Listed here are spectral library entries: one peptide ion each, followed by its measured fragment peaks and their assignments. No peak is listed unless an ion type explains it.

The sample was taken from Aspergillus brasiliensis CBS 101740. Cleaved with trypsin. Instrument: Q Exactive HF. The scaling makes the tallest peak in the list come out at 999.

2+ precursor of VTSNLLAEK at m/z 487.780
    72.081(999) (imm V)
    74.061(98) (imm T)
    84.081(285) (imm K-NH3)
    86.097(975) (imm L/I)
    87.056(104) (imm N)
    129.102(694) (y1-H2O)
    130.086(109) (y1-NH3)
    147.113(237) (y1)
    173.128(518) (a2)
    183.112(88) (b2-H2O)
    201.123(215) (b2)
    315.168(137) (internal SNL)
    347.193(195) (y3)
    460.280(166) (y4)
    774.429(309) (y7)
    875.480(114) (y8)
Confidence in the match: confident